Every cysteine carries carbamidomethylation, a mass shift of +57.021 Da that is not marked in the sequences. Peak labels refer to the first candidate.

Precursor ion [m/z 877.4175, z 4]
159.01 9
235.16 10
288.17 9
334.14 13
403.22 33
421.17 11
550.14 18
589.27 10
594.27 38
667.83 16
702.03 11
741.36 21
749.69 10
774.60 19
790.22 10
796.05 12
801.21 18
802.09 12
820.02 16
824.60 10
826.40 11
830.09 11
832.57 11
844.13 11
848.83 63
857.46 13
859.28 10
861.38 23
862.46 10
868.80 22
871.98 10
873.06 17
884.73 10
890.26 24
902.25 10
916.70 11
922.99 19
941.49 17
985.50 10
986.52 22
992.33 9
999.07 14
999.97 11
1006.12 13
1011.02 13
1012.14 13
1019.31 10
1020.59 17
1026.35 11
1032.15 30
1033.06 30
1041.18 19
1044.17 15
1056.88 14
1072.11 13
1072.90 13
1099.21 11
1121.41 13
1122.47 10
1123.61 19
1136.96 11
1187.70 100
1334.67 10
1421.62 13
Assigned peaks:
ion	m/z
y7	741.36
y16++	941.49
y17++ +D	999.07
y19++ +EM[+15.9949]	1136.96
y24++	1421.62
y26+++ +HD	1032.15
y28+++ +TV	1099.21
b5	550.14
b9	992.33
b10 +E	1121.41
b23+++	922.99
b8-H2O	861.38
p-H2O++++	873.06
b8-H2O isotope	862.46
b10 isotope	1122.47
What it could be:
- DPTVHDDVLELEM[+15.9949]DELNRHECMAPLTALVK (medium)
- DPTVHDDVLELEMDELNRHECM[+15.9949]APLTALVK (very low)
Protein match: DNA-dependent protein kinase catalytic subunit (PRKDC, P78527)
Protein positions: 2073-2102
Taxon: Homo sapiens
Measured neutral mass: 3505.641 Da

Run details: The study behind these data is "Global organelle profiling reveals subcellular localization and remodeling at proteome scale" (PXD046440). Species in the dataset: Homo sapiens and Human coronavirus OC43. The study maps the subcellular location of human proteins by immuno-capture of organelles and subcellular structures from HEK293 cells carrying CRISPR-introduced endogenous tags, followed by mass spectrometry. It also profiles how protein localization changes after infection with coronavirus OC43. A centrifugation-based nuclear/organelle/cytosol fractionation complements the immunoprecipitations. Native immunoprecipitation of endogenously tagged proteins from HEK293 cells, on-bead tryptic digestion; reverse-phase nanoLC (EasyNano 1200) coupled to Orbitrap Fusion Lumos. Recorded for this sample: strain: HEK293; material: cells. The proteins had been digested by trypsin. Acquired on Orbitrap Fusion Lumos with HCD. Fragments were measured at unit resolution, so match them within 0.5 m/z.